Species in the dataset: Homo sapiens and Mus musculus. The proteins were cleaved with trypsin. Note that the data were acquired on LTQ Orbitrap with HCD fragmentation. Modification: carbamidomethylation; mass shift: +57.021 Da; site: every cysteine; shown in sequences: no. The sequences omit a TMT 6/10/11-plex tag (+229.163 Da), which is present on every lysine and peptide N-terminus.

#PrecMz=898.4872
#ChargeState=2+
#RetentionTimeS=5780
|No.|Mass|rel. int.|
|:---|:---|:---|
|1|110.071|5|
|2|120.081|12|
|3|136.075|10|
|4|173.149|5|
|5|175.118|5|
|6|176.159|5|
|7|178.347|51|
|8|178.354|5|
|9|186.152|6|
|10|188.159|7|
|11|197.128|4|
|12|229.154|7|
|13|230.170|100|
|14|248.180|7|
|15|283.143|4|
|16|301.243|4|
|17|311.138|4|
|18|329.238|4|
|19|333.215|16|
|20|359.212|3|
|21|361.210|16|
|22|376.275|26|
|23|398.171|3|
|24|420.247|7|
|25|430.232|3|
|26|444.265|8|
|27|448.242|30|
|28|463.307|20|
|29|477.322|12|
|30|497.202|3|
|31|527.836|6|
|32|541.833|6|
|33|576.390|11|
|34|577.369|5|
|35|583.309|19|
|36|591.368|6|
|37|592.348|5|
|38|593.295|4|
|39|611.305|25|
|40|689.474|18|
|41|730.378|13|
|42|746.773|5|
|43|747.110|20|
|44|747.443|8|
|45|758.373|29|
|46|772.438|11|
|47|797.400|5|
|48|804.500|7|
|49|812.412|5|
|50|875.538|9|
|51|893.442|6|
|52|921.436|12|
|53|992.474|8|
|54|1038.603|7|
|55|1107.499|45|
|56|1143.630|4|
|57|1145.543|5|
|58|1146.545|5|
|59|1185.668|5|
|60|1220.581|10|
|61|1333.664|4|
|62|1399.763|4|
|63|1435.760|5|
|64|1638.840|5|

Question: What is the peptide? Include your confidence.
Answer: MSYFYADLLSK (prob. 99%)

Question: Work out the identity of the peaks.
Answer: 376.275 y1 | 463.307 y2 | 576.390 y3 | 689.474 y4 | 804.500 y5 | 875.538 y6 | 1038.603 y7 | 1185.668 y8 | 1435.760 y10 | 361.210 b1 | 448.242 b2 | 611.305 b3 | 758.373 b4 | 921.436 b5 | 992.474 b6 | 1107.499 b7 | 1220.581 b8 | 1333.664 b9 | 430.232 b2-18 | 593.295 b3-18 | 333.215 a1 | 420.247 a2 | 583.309 a3 | 730.378 a4 | 893.442 a5 | 283.143 internal YF-28 | 311.138 internal YF | 398.171 internal SYF | 497.202 internal FYAD | 120.081 immonium F | 136.075 immonium Y | 230.170 whole tag